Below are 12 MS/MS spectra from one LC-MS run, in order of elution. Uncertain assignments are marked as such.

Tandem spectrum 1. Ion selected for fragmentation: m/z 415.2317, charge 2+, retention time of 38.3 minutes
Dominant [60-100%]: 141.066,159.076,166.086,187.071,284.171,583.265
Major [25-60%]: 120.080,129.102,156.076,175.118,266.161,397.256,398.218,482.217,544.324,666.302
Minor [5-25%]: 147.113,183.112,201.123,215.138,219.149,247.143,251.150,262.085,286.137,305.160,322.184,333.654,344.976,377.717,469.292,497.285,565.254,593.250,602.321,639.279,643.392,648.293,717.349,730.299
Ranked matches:
#1 GEVFIHK, 0.98
Cleavage: one end was not made by the enzyme
Fragment ions:
a2 159.076
y2 284.171
b2 187.071
y2-H2O 266.161
y4 544.324
immonium F 120.080
int FIH 398.218
y1-H2O 129.102
y3 397.256
y5 643.392
y1 147.113
b3 286.137
int VFIH 497.285
y6-H2O^2 377.717

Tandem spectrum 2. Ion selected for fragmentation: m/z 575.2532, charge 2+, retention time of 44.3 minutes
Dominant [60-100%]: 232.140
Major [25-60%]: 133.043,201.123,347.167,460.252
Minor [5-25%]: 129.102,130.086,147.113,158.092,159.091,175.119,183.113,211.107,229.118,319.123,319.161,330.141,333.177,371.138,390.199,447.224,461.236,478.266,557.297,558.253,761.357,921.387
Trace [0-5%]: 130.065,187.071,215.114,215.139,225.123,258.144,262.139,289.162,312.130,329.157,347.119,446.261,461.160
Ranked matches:
#1 EVC[Carbamidomethyl]WNAAGDK, 0.99
Cleavage: one end was not made by the enzyme
Fragment ions:
a2 201.123
immonium C(cam) 133.043
y7 761.357
y8 921.387
y1-H2O 129.102
y1 147.113
y4 390.199
y3 319.161
y5 461.236
y6-NH3 558.253
b3-H2O 371.138
immonium W 159.091
y1-NH3 130.086
b2-H2O 211.107
b2 229.118
int C[Carbamidomethyl]WN 461.160
y2 262.139

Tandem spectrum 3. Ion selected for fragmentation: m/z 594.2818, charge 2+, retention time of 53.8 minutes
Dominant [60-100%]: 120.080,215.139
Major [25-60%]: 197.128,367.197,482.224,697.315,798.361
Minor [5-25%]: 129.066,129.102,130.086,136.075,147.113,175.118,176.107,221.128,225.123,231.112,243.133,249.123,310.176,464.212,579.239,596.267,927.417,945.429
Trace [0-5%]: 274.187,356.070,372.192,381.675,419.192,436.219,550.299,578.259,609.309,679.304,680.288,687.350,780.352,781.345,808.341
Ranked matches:
#1 EIFTTNN[Deamidated]GYK, 0.98
Organism: Homo sapiens
Fragment ions:
a2 215.139
immonium F 120.080
y6 697.315
y7 798.361
y3 367.197
y4 482.224
y8 945.429
y5 596.267
y1-H2O 129.102
y1 147.113
b2 243.133
int FT-CO 221.128
immonium Y 136.075
int FT 249.123
y1-NH3 130.086
y2 310.176
b2-H2O 225.123
y5-NH3 579.239
y8-H2O 927.417
y8-H2O^2 464.212
int FT-H2O 231.112
y6-H2O 679.304
y7-H2O 780.352
y6-NH3 680.288
b3-H2O 372.192

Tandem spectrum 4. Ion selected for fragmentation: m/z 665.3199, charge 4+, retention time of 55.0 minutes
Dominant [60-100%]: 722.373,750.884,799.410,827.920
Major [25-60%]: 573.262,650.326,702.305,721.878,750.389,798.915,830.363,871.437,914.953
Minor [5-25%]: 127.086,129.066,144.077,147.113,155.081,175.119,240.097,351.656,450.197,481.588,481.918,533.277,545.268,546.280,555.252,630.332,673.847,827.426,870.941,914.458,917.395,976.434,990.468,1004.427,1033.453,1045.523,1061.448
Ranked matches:
#1 ERESAEQSSGPGPSLRPQN[Deamidated]STTWR, 0.95
#2 ERESAEQSSGPGPSLRPQ[Deamidated]NSTTWR, 0.05
Positional isomers that this scan does not fully resolve.
Fragment ions under the best match:
y14^2 799.410
y13^2 750.884
y12^2 722.373
y15^2 827.920
b6 702.305
y16^2 871.437
y5 650.326
b5 573.262
y17^2 914.953
b7 830.363
b10 1061.448
y14^3 533.277
int GP 155.081
int GP-CO 127.086
y1 175.119
y12^3 481.918
y11^2 673.847
y8 990.468
b5-H2O 555.252
a10 1033.453
b9 1004.427
a9 976.434
b8-H2O^2 450.197
b8 917.395
b6^2 351.656
y10^2 630.332
a5 545.268

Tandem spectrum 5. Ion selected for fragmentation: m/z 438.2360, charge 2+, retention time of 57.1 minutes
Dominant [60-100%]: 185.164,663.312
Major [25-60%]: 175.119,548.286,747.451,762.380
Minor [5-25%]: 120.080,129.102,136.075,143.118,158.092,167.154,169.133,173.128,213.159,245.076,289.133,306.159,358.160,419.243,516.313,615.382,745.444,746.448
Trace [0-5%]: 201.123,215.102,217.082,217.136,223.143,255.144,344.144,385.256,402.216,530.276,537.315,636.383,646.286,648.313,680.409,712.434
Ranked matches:
#1 LVDEIMR, 0.99
Cleavage: one end was not made by the enzyme
Fragment ions:
y5 663.312
a2 185.164
y1 175.119
y4 548.286
y6 762.380
y3 419.243
y2-NH3 289.133
int DE 245.076
b2 213.159
y1-NH3 158.092
int DEI 358.160
y2 306.159
int VDE 344.144
y3-NH3 402.216
y5-NH3 646.286
y4-H2O 530.276
int VD 215.102
int DE-CO 217.082

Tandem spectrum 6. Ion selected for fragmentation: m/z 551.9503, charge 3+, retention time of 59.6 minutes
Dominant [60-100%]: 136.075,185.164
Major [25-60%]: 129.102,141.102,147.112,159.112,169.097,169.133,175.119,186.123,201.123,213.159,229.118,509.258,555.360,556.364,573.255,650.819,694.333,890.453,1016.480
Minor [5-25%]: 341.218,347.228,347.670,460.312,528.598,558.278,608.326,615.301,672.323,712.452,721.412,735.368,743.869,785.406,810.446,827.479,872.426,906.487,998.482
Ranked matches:
#1 LVLDDQGQLVHM[Oxidation]NR, 0.90
Cleavage: one end was not made by the enzyme
Fragment ions:
a2 185.164
b2 213.159
y1 175.119
y4-CH4SO 509.258
y4 573.255
y5 672.323
y8-CH4SO 906.487
y5-CH4SO 608.326
y6-CH4SO 721.412
y6 785.406

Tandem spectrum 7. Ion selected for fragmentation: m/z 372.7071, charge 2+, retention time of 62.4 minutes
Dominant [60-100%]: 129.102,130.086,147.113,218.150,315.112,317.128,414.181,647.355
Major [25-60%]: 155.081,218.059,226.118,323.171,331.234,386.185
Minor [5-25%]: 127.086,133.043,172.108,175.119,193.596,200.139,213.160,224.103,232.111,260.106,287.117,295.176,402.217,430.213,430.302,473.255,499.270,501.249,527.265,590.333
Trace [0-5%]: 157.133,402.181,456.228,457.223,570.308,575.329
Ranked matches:
#1 PGC[Carbamidomethyl]VLAK, 0.50
#2 PGC[Carbamidomethyl]VIAK, 0.50
These differ only by I and L, which have the same mass.
Fragment ions under the best match:
y6 647.355
b3 315.112
y1-H2O 129.102
y1 147.113
y1-NH3 130.086
int GC[Carbamidomethyl]V 317.128
y2 218.150
b4 414.181
int GC[Carbamidomethyl] 218.059
y3 331.234
a4 386.185
b2 155.081
int C[Carbamidomethyl]V 260.106
a2 127.086
int C[Carbamidomethyl]V-CO 232.111
a3 287.117
immonium C(cam) 133.043
a5 499.270
int GC[Carbamidomethyl]VL 430.213
y5 590.333
b5 527.265
y4 430.302
y2-H2O 200.139
int VL 213.160

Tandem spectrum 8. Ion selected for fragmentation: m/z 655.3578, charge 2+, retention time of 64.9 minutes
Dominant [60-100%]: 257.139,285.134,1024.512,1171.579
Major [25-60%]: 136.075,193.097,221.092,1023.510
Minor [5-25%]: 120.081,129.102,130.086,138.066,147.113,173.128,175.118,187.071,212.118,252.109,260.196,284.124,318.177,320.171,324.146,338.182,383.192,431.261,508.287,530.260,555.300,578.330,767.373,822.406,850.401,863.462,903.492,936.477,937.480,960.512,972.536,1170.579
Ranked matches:
#1 SLHNLQEIDLK, 0.99
Cleavage: one end was not made by the enzyme
Fragment ions:
y1 147.113
y2 260.196
y1-H2O 129.102
b3 338.182
y1-NH3 130.086
y9^2 555.300
b3-H2O 320.171
y8 972.536
a2 173.128
b7 822.406

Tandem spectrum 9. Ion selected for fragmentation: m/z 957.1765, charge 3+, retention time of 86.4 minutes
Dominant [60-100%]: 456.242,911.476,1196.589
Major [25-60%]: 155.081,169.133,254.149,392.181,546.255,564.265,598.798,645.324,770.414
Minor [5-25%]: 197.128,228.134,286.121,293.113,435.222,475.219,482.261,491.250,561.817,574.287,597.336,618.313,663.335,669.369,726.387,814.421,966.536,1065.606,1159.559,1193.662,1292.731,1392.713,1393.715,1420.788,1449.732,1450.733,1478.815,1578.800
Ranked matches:
#1 KAVQGGGATPVVGAVQGPVPGMPPMTQAPR[Methyl], 0.35
#2 something unlisted, 0.65
Fragment ions:
y8 911.476
y11 1196.589
y8^2 456.242
int GP 155.081
int GPV 254.149
y11^2 598.798
b9 770.414
int PV-CO 169.133
b11 966.536
b13^2 561.817
y13 M+1 1393.715
y13 1392.713
y14 M+1 1450.733
b14 1193.662
y14 1449.732
b15 1292.731
int VQ 228.134
b12 1065.606
y7 814.421
b14^2 597.336
int PV 197.128
b16 1420.788
int PGM 286.121
b8 669.369

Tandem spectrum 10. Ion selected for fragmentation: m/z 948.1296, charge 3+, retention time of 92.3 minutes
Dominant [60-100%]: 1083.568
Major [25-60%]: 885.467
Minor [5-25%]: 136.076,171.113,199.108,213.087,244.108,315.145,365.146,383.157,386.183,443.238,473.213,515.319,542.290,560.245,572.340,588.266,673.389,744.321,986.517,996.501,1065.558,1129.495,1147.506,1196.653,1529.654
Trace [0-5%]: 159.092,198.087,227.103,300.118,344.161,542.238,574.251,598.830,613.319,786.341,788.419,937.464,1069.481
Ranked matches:
#1 GWAASSPEPTYPN[Deamidated]STVLPTPDTGPTGIK, 0.90
Organism: Mus musculus
Fragment ions:
y11 1083.568
y9 885.467
y7 673.389
y12 1196.653
b3 315.145
y9^2 443.238
int PT 199.108
int GI 171.113
b11 1147.506
b2 244.108
y11-H2O 1065.558
int PN[Deamidated] 213.087
y6 572.340
y10 986.517
b6 560.245
b11-H2O 1129.495
y5 515.319
b15-H2O 1529.654
immonium Y 136.076
int PEPTY 588.266
y11^2 542.290
b4 386.183
b5 473.213
y8 788.419
immonium W 159.092
int PE 227.103
int PTYPN[Deamidated] 574.251
b6-H2O 542.238
b8 786.341
y12^2 598.830
int PN[Deamidated]STVL 613.319
int PN[Deamidated]S 300.118

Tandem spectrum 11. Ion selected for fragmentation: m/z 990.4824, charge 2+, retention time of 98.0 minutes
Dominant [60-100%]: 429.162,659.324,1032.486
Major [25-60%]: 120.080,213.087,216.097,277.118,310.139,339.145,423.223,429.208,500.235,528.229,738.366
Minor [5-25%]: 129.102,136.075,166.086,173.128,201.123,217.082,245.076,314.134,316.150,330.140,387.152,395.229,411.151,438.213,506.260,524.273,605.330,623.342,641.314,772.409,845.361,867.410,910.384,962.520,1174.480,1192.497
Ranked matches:
#1 NTNVYVSGLPPDITVDEF, 0.75
#2 something unlisted, 0.25
Fragment ions:
y9 1032.486
b2 216.097
y2-H2O 277.118
b4 429.208
int LPPD 423.223
int PPD 310.139
immonium F 120.080
immonium Y 136.075
int PDITVD 641.314
int PPDIT 524.273
int TVD 316.150
int PPDITV 623.342
b3 330.140
y1 166.086

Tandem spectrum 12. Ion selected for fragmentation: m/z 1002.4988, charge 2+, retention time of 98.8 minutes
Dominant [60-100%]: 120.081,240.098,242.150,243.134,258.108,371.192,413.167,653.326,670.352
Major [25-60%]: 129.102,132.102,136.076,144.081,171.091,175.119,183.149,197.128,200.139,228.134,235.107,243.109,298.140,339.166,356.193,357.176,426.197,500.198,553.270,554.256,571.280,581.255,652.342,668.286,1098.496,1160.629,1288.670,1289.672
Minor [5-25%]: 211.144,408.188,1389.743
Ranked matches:
#1 QNLSQVPEADSVSFLQEL, 0.90
Organism: Homo sapiens
Cleavage: one end was not made by the enzyme
Fragment ions:
immonium F 120.081
int PEAD 413.167
b6-NH3 653.326
b6 670.352
y3-H2O 371.192
int LQ 242.150
y2-H2O 243.134
int QE 258.108
int QE-H2O 240.098
b2 243.109
y1 132.102
int NL 228.134
int VP 197.128
b3 356.193
b5-H2O 553.270
b3-NH3 339.166
b6-H2O 652.342
int NL-CO 200.139
b5 571.280
int PEA 298.140
int SF 235.107
int PEADS 500.198
b5-NH3 554.256
b4-NH3 426.197

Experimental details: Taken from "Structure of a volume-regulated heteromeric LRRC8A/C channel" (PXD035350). Organisms in this study: Homo sapiens and Mus musculus. Protease for the digest: trypsin. Instrument = Orbitrap Exploris 480.